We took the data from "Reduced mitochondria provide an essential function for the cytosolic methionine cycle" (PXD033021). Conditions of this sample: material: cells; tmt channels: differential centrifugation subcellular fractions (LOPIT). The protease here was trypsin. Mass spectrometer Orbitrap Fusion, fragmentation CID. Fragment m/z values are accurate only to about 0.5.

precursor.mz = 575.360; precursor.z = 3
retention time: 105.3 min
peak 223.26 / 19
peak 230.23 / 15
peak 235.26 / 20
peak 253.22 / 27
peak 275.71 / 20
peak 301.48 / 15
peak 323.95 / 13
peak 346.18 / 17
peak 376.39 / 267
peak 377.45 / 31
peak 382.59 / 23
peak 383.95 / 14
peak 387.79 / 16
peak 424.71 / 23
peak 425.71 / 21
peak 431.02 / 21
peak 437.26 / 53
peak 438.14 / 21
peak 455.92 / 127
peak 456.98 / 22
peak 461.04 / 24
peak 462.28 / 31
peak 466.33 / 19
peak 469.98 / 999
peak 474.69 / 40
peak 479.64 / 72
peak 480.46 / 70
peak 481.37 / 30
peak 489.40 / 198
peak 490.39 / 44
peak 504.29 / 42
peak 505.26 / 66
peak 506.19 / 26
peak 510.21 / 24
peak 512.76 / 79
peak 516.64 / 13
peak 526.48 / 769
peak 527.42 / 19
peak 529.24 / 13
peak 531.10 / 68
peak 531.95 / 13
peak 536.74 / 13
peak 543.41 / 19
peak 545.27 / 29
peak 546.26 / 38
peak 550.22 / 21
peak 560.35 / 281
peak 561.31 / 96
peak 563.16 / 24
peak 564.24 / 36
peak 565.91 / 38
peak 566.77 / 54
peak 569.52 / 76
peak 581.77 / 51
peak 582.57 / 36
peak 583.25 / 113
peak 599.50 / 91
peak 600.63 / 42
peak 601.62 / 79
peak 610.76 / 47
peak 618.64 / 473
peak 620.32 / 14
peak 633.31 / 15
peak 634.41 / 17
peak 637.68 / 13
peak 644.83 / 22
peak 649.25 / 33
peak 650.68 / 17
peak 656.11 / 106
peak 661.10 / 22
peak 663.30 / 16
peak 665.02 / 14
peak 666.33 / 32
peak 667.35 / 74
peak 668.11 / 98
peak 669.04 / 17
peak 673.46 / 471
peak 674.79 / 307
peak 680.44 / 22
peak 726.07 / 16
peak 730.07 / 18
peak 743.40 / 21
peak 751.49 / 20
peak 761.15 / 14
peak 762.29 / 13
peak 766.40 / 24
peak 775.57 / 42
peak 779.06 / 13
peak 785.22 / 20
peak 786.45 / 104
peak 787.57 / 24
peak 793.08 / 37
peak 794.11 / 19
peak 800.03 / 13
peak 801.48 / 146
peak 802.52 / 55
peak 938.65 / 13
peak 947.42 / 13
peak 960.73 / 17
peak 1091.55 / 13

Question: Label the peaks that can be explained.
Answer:
y1	376.39
y2	489.40
y3	560.35
y5	786.45
y11^2	656.11
b7	801.48
b8^2	469.98
b11^2	618.64
b12^2	674.79
y8^2 or b9^2	526.48
y4 or b5	673.46
y1 M+1	377.45
y2 M+1	490.39
y3 M+1	561.31
y5 M+1	787.57
b7 M+1	802.52

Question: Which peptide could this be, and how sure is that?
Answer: [+229.1629]-AIAGMGAHILAIK[+229.1629]
Est. probability: 99%

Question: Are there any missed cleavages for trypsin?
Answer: Missed sites: 0.

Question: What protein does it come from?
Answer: acetyl-CoA carboxytransferase (PAPYR_5624, A0ABQ8UHD7), residues 874 to 886.

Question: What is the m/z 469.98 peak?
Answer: The annotation at m/z 469.98 is b8^2, which stands for the first 8 residues (AIAGMGAH), charge 2+.